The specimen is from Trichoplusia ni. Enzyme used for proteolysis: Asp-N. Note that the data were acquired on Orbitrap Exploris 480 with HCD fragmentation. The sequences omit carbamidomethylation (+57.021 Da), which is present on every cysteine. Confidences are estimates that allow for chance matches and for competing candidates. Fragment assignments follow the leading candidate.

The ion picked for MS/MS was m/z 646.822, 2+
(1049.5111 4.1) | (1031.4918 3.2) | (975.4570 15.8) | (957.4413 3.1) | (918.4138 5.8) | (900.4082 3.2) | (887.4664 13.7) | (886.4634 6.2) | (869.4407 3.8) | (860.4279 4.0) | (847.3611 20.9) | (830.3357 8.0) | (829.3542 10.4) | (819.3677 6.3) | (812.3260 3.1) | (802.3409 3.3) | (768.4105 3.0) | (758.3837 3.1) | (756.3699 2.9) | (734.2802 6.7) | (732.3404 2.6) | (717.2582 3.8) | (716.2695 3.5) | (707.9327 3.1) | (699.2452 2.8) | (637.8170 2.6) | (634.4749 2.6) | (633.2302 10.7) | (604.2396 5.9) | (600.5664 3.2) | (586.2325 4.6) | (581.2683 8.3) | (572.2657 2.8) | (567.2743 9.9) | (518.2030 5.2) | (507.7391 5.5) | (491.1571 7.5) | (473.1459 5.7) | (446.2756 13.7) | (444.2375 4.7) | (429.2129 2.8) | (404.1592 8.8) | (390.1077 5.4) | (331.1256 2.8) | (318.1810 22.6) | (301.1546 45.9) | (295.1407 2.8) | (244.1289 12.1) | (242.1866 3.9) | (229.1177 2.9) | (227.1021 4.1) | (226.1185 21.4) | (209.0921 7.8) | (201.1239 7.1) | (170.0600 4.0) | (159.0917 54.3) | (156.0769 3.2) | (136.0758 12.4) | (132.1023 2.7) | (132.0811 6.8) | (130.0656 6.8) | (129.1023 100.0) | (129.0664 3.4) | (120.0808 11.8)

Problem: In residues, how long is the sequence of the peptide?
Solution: 10 residues in total.

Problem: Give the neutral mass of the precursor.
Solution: 1291.629 Da, where the mass equals 2 times (m/z − 1.00728).

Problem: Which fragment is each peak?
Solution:
132.10  y1 +L
318.18  y2 +W
446.28  y3 +K
1049.51  y8
244.13  b2 +DK
404.16  b3 +C
518.20  b4 +N
633.23  b5 +D
734.28  b6 +T
847.36  b7 +I
975.46  b8 +K
581.27  b9 2+ +W
1031.49  y8-H2O
226.12  b2-H2O
227.10  b2-NH3
716.27  b6-H2O
829.35  b7-H2O
830.34  b7-NH3
957.44  b8-H2O
572.27  b9-H2O 2+
819.37  a7
637.82  p-H2O 2+
242.19  IK internal
331.13  NDT internal
390.11  CND internal
491.16  CNDT internal
159.09  immonium W

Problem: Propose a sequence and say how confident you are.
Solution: DKCNDTIKWL, probability 0.98

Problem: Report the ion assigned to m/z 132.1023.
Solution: The signal at m/z 132.1023 corresponds to y1, namely the last residue (L), charge 1+.